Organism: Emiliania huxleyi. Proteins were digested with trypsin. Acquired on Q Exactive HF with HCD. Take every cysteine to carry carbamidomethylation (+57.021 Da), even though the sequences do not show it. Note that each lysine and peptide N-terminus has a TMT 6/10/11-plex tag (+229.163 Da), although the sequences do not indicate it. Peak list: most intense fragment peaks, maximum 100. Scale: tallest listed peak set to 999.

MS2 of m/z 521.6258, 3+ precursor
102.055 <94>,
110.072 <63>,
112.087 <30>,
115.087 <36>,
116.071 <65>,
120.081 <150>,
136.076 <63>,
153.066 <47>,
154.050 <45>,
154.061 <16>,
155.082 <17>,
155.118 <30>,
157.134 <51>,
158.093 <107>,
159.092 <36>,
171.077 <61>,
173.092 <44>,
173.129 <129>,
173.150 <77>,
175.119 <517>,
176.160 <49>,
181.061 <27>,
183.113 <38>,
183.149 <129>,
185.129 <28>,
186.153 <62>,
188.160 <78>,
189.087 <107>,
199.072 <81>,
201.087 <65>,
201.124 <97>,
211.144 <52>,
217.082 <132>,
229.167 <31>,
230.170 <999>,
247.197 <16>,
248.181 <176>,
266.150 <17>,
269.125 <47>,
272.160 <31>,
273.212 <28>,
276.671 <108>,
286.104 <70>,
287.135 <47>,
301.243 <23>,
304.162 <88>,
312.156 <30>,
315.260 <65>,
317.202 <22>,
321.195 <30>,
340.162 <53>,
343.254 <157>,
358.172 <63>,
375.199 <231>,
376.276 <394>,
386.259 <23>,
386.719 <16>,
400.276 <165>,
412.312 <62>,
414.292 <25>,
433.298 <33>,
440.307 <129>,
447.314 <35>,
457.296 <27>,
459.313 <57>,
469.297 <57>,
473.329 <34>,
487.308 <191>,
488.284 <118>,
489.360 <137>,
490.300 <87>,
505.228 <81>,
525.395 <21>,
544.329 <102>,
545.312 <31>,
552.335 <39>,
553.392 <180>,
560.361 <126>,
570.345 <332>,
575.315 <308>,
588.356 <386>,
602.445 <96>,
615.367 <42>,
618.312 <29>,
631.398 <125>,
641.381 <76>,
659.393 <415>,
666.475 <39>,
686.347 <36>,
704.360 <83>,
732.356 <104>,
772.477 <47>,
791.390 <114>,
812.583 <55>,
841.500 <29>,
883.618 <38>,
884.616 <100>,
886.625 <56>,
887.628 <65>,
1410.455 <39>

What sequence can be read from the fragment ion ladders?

Neutral precursor mass: 1561.856 Da, from m/z 521.6258 at charge 3+.

With water plus a proton (19.018) as the starting point, the y ladder from the C-terminus reads:
y1 175.119: +156.101 = R
y2 304.162: +129.043 = E
y3 375.199: +71.037 = A
y4 488.284: +113.085 = L/I
y5 575.315: +87.031 = S
y6 704.360: +129.045 = E
y7 791.390: +87.030 = S
From the end of the y ladder to the whole peptide (MH+): 771.47 = an unassigned stretch

Here is the b series, read from the N-terminus and starting from a proton (1.007):
b1 343.254: +342.247 = L/I with the terminal +229.16
b2 400.276: +57.022 = G
b3 487.308: +87.032 = S
b4 588.356: +101.048 = T
b5 659.393: +71.037 = A
b6 772.477: +113.084 = L/I

The match is LGSTALSESLAER (calculated mass 1561.851 Da). The steps do not tell L from I, so the letters chosen there are not shown by the ladders.

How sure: 99%
Fragment ions:
175.12,y1+
304.16,y2+
375.20,y3+
488.28,y4+
575.32,y5+
704.36,y6+
791.39,y7+
343.25,b1+
400.28,b2+
487.31,b3+
588.36,b4+
659.39,b5+
772.48,b6+
158.09,y1-NH3+
287.14,y2-NH3+
358.17,y3-NH3+
686.35,y6-H2O+
469.30,b3-H2O+
570.35,b4-H2O+
641.38,b5-H2O+
841.50,b7-H2O+
315.26,a1+
459.31,a3+
560.36,a4+
631.40,a5+
272.16,int ALS
102.06,Imm-E
112.09,Imm-R-NH3
230.17,cleaved tag